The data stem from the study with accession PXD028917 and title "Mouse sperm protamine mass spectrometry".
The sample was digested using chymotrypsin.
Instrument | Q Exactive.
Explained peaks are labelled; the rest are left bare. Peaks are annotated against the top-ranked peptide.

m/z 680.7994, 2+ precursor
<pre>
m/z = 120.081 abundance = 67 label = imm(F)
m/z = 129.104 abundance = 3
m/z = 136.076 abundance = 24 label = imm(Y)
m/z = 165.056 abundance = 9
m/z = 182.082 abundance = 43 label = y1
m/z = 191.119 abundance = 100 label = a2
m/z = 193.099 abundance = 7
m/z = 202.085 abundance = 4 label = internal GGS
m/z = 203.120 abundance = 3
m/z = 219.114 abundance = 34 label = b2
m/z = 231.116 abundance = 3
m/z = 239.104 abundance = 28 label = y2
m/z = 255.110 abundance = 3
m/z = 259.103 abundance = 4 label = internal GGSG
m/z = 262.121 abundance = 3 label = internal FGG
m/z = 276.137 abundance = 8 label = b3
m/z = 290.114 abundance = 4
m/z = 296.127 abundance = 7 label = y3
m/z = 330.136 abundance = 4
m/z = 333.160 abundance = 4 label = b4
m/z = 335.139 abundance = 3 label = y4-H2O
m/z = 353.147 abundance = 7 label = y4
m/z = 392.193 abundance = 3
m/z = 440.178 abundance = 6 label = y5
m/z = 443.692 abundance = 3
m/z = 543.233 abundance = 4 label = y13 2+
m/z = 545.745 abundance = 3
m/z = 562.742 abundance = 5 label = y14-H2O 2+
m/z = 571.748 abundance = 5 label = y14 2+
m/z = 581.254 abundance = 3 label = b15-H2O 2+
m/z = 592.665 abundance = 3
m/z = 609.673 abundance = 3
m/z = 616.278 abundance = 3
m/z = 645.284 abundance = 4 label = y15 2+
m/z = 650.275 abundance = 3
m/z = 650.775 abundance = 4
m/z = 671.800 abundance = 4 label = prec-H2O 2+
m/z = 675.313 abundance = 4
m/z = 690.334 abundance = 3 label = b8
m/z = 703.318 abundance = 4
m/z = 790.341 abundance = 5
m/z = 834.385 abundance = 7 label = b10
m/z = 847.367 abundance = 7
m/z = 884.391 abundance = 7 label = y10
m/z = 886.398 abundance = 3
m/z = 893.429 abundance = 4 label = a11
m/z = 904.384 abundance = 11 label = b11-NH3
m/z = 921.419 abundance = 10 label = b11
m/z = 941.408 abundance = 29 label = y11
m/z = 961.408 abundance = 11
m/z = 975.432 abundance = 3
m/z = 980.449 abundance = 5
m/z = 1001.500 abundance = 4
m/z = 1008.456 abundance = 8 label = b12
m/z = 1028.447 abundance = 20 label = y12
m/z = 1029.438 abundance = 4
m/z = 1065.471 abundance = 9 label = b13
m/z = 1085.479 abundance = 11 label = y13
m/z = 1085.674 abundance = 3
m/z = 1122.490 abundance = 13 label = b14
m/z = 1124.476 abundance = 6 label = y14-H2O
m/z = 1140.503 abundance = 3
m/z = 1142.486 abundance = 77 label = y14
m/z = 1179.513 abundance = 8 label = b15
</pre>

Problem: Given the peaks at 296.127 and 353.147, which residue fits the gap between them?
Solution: A gap of 57.020 fits glycine (G), residue mass 57.021.

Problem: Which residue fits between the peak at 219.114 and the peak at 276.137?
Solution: The two peaks differ by 57.023; this matches glycine (G), residue mass 57.021.

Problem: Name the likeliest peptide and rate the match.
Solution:
  AFGGSGGRGSSSGGGY, confident, 99%